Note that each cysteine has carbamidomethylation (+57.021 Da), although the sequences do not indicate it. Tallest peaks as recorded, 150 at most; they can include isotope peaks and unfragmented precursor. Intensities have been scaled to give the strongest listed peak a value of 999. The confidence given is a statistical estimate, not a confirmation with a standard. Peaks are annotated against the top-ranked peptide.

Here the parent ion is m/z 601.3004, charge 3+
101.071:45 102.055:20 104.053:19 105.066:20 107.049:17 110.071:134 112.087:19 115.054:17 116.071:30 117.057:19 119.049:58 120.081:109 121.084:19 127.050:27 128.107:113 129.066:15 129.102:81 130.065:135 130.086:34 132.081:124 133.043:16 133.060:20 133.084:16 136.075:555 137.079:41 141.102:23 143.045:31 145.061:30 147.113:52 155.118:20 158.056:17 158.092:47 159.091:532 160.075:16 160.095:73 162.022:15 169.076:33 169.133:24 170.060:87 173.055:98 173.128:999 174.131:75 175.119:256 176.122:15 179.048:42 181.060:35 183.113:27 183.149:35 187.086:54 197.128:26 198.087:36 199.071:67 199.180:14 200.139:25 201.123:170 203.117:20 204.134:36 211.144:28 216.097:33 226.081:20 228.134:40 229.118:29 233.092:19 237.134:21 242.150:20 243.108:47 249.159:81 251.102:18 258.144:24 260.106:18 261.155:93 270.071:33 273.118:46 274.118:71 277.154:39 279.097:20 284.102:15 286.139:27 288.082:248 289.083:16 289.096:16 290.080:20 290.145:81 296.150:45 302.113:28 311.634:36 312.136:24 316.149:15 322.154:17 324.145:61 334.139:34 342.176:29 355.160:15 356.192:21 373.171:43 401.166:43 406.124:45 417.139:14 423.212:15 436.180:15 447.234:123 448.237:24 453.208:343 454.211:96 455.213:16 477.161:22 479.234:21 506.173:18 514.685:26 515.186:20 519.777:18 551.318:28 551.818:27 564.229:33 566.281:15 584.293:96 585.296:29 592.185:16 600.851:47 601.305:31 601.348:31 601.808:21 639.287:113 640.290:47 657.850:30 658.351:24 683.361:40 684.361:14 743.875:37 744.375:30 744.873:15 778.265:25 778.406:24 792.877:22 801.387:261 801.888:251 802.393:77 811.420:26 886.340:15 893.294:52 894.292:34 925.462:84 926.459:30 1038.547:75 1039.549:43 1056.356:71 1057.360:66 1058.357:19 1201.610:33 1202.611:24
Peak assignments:
101.071,immonium Q
110.071,immonium H
129.102,y1-H2O
130.086,y1-NH3
136.075,immonium Y
137.079,immonium Y+i
145.061,DG-CO internal
147.113,y1
159.091,immonium W
160.095,immonium W+i
173.055,DG internal
173.128,a2
174.131,a2+i
183.113,b2-H2O
200.139,LN-CO internal
201.123,b2
204.134,y2
228.134,LN internal
229.118,ID internal
237.134,VH internal
243.108,NQ internal
249.159,LY-CO internal
261.155,y3
277.154,LY internal
286.139,IDG internal
288.082,DGD internal
289.083,DGD internal+i
296.150,HW-CO internal
316.149,b3
324.145,HW internal
342.176,NQV internal
355.160,b4-H2O
356.192,LNQ internal
373.171,b4
401.166,IDGD internal
423.212,VHW internal
447.234,y4
448.237,y4+i
479.234,NQVH internal
519.777,y9²⁺
584.293,y5
585.296,y5+i
657.850,y11²⁺
658.351,y11²⁺+i
683.361,y6
684.361,y6+i
743.875,y13²⁺
744.375,y13²⁺+i
744.873,y13²⁺+2i
792.877,y14-NH3²⁺
801.387,y14²⁺
801.888,y14²⁺+i
802.393,y14²⁺+2i
811.420,y7
925.462,y8
926.459,y8+i
1038.547,y9
1039.549,y9+i
1201.610,y10
1202.611,y10+i
Peptide candidates: {"SIDGDLYLNQVHWGGK": "confident, 99%"}
Modified residues: none
Formula: C81H120N22O25
Calculated mass: 1800.8795 Da
Mass error: -0.1 ppm
Backbone bonds with an ion: 14 of 15
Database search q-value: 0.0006
Taxon: Brugia malayi
Specificity: one end was not made by the enzyme

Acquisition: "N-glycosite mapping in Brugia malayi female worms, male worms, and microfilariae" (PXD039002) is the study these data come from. The sample was sourced from Brugia malayi. The digestion used trypsin. The peptide ions were fragmented by HCD; the mass spectrometer was Q Exactive.